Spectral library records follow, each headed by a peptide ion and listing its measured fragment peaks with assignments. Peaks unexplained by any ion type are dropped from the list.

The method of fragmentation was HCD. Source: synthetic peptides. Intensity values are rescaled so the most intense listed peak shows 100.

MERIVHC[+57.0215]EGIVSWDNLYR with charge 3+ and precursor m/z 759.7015
<peaks>
- (110.071 15) (Imm-H)
- (133.043 13) (Imm-C(cam))
- (175.119 17) (y1)
- (290.080 8) (C[+57.0215]E internal)
- (347.102 18) (C[+57.0215]EG internal)
- (383.705 15) (b6 2+)
- (417.191 7) (b3)
- (463.723 20) (b7 2+)
- (528.242 31) (b8 2+)
- (530.276 8) (b4)
- (556.752 100) (b9 2+)
- (565.309 31) (y4)
- (601.348 10) (a5)
- (613.290 25) (b10 2+)
- (629.346 23) (b5)
- (662.830 8) (b11 2+)
- (680.339 19) (y5)
- (706.338 6) (b12 2+)
- (738.409 11) (a6)
- (766.401 47) (b6)
- (866.418 23) (y6)
- (953.447 74) (y7)
- (1052.515 59) (y8)
- (1112.503 11) (b9)
- (1165.597 7) (y9)
- (1222.623 27) (y10)
- (1351.665 10) (y11)
</peaks>
Match probability: 0.99